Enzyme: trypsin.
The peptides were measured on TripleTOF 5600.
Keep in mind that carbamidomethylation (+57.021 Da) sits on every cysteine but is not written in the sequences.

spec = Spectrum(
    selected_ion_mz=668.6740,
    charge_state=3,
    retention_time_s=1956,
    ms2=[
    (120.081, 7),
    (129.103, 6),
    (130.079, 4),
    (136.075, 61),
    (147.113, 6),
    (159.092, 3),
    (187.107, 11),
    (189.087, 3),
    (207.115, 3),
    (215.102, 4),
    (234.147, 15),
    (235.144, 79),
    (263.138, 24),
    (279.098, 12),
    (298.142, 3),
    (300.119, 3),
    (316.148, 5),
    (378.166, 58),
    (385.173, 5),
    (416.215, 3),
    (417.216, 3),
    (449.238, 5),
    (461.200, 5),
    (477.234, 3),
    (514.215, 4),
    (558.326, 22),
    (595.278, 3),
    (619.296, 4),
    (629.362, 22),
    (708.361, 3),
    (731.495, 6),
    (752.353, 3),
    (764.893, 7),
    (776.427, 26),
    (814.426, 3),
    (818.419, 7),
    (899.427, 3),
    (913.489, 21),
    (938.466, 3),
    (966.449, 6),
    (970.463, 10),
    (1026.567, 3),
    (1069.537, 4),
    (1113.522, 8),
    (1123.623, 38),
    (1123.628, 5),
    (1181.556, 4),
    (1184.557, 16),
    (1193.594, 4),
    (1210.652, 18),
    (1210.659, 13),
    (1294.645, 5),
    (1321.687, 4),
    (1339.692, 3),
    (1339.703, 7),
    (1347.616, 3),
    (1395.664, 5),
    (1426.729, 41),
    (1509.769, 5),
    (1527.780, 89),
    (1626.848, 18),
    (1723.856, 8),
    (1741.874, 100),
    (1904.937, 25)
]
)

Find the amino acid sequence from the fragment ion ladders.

The neutral mass is 2003.000 Da for the 3+ precursor at m/z 668.6740.

y-ion series, C-terminus onward, starting at 19.018 (water plus a proton):
y1 147.113: +128.095 = K
y2 234.147: +87.034 = S
y? 558.326: +324.179 = a gap, not read here
y? 629.362: +71.036 = A
y? 776.427: +147.065 = F
y? 913.489: +137.062 = H
y? 1026.567: +113.078 = L/I
y? 1123.628: +97.061 = P
y? 1210.659: +87.031 = S
y? 1339.703: +129.044 = E
y? 1426.729: +87.026 = S
y? 1527.780: +101.051 = T
y? 1626.848: +99.068 = V
y? 1741.874: +115.026 = D
y? 1904.937: +163.063 = Y
From the final y ion to the full peptide (MH+): 99.07 = V

b fragments, read from the N-terminus, starting with one proton (1.007):
b2 263.138: +262.131 = a gap consistent with V + Y
b3 378.166: +115.028 = D
b4 477.234: +99.068 = V

Combined: VYDVTSESPLHFA{324.179}SK. These steps give only the mass of each gap. L is written for L/I.

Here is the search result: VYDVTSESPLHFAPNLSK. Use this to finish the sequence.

Gap 324.179 -> PNL (324.180)
Calculated mass 2003.000 Da; observed 2003.000 Da.

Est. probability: 99%
Explained peaks:
y(16) 1741.874
y(14) 1527.780
a(2) 235.144
imm(Y) 136.075
b(3) 378.166
y(13) 1426.729
y(7) 776.427
y(17) 1904.937
b(2) 263.138
y(5) 558.326
y(6) 629.362
y(8) 913.489
y(15) 1626.848
y(2) 234.147
y(11) 1210.659
internal YD 279.098
internal DV-CO 187.107
y(16)-H2O 1723.856
y(12) 1339.703
imm(F) 120.081
y(1)-H2O 129.103
y(1) 147.113
y(10) 1123.628
a(4) 449.238
y(14)-H2O 1509.769
internal DVT 316.148
internal DV 215.102
y(12)-H2O 1321.687
b(4) 477.234
internal TS 189.087
y(9) 1026.567
internal DVT-H2O 298.142